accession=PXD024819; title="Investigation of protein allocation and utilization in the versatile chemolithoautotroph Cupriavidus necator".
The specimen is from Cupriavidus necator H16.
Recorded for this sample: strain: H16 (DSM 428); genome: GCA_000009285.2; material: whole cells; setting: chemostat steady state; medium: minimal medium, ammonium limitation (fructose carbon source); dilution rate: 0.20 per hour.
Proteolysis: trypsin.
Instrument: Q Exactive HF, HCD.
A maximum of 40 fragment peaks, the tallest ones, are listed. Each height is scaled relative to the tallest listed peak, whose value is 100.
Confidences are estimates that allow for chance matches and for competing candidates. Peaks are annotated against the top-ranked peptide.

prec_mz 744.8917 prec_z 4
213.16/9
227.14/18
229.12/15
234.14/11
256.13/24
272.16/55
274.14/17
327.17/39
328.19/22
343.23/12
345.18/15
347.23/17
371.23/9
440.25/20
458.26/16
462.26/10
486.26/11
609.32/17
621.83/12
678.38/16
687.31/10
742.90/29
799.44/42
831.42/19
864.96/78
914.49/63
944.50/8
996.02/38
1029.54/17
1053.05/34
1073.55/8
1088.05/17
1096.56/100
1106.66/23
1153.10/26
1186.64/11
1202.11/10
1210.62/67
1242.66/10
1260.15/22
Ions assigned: 234.14 y2 | 347.23 y3 | 462.26 y4 | 609.32 y5 | 1029.54 y9 | 1242.66 y11 | 621.83 y11^2 | 678.38 y12^2 | 742.90 y13^2 | 799.44 y14^2 | 864.96 y15^2 | 914.49 y16^2 | 996.02 y17^2 | 1053.05 y18^2 | 1096.56 y19^2 | 1153.10 y20^2 | 1210.62 y21^2 | 1260.15 y22^2 | 274.14 b3 | 345.18 b4 | 458.26 b5 | 1088.05 y19-NH3^2 | 1202.11 y21-NH3^2 | 256.13 b3-H2O | 327.17 b4-H2O | 440.25 b5-H2O | 213.16 internal LV | 229.12 internal DI | 272.16 internal SAL | 328.19 internal LVD | 371.23 internal VSAL
Assignment: SVSALVDISNYVMLELGRPSHVFDLSK (very high)
Calculated monoisotopic mass: 2975.5426 Da
Mass error: -1.7 ppm
Organism: Cupriavidus necator
Stretches of unproven order: S1-S3, G17-R18, P19-V22, S26-K27